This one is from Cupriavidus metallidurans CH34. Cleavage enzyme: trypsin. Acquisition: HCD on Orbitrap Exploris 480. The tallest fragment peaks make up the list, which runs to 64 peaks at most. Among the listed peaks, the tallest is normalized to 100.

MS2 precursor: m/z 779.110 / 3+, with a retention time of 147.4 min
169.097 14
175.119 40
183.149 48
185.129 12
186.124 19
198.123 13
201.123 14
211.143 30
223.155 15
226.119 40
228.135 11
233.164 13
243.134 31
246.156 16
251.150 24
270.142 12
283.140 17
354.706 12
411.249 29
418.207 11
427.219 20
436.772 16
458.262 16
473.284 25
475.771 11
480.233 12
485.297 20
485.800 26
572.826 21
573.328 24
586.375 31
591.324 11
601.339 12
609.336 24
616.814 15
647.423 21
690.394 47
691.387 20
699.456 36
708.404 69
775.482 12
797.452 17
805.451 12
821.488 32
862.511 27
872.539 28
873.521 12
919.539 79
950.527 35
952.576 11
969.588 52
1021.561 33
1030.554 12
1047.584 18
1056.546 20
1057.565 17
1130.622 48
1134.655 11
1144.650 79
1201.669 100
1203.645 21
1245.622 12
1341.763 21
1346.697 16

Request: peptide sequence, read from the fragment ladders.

The neutral mass calculated from the precursor m/z 779.110 and charge 3+ is 2334.308 Da.

Reading the y ions from the C-terminus, with water plus a proton (19.018) as the start:
y1 175.119: +156.101 = R
y2 246.156: +71.037 = A
y4 473.284: +227.128 = perhaps A + R, or L/I + N, or Q + V (order unknown)
y5 586.375: +113.091 = L/I
y6 699.456: +113.081 = L/I
y7 862.511: +163.055 = Y
y8 919.539: +57.028 = G
y9 1047.584: +128.045 = Q
y10 1144.650: +97.066 = P
y11 1201.669: +57.019 = G
MH+ minus the last y ion: 1133.65 = a stretch of undetermined residues

The b-ion series, read from the N-terminus, with a start of 1.007 (one proton):
b2 251.150: +250.143 = perhaps H + L/I (order unknown)
b 609.336: +358.186 = a stretch of undetermined residues
b 708.404: +99.068 = V
b 821.488: +113.084 = L/I
b 950.527: +129.039 = E
b 1021.561: +71.034 = A
b 1134.655: +113.094 = L/I

The steps fix {250.143}{358.186}VLEALGPQGYLL{227.128}AR, where a mass stands for residues that they leave open. I and L are not distinguished.

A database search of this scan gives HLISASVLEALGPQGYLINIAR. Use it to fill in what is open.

250.143 Da is HL, whose residues add up to 250.143.
358.186 Da is ISAS, whose residues add up to 358.185.
227.128 Da is NI, whose residues add up to 227.127.
Peptide mass: 2334.306 Da (calculated).

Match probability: 0.99
Assignments: 175.119: y1 | 185.129: int AL | 198.123: int PQ-CO | 201.123: int IS | 223.155: a2 | 226.119: int PQ | 228.135: int IN | 243.134: int LE | 246.156: y2 | 251.150: b2 | 283.140: int GPQ | 354.706: b7++ | 411.249: b8++ | 473.284: y4 | 475.771: b9++ | 572.826: y10++ | 573.328: y10++ 13C | 586.375: y5 | 591.324: b6-H2O | 601.339: y11++ | 609.336: b6 | 690.394: b7-H2O | 699.456: y6 | 708.404: b7 | 805.451: y15-H2O++ | 821.488: b8 | 862.511: y7 | 919.539: y8 | 950.527: b9 | 1021.561: b10 | 1030.554: y9-NH3 | 1047.584: y9 | 1134.655: b11 | 1144.650: y10 | 1201.669: y11